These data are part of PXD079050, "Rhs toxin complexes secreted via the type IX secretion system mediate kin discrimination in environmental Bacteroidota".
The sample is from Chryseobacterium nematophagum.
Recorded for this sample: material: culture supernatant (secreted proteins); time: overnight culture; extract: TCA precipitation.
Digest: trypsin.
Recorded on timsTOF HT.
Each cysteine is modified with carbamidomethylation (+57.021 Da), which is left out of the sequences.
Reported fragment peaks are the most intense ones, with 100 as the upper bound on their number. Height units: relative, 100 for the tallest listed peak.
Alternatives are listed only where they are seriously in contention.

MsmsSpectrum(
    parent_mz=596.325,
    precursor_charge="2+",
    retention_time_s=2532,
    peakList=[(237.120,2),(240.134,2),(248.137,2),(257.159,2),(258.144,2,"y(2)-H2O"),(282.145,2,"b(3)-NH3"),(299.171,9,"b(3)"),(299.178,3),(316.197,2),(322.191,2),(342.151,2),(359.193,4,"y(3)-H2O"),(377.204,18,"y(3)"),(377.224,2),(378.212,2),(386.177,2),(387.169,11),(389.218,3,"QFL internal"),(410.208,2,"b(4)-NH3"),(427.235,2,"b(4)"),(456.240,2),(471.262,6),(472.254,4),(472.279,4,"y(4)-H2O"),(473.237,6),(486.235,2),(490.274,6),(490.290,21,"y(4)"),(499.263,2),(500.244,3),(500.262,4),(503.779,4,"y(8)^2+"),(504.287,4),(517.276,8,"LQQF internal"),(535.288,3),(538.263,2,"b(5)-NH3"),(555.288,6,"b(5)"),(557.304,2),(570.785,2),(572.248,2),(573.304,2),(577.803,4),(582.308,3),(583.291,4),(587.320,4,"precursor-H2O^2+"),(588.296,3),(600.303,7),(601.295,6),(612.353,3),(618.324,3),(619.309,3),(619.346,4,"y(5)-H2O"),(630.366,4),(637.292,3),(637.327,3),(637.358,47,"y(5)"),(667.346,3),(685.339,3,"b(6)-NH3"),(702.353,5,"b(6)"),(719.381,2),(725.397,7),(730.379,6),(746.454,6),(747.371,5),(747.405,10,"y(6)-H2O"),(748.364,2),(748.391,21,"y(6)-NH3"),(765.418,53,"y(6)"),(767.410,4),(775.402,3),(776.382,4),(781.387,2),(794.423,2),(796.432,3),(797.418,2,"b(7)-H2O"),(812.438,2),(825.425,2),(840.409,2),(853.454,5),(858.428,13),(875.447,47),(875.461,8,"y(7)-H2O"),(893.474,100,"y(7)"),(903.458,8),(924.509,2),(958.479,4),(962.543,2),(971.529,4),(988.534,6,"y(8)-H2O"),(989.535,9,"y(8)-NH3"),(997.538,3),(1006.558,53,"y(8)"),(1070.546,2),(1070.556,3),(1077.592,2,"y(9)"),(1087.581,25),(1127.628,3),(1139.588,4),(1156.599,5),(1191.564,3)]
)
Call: NALQQFLTEK
Match probability: 99%
Alternatives: none in contention
Chemical formula: C53H86N14O17
Calculated monoisotopic mass: 1190.6295 Da
Explained intensity: 56%
Stretches of unproven order: T8-K10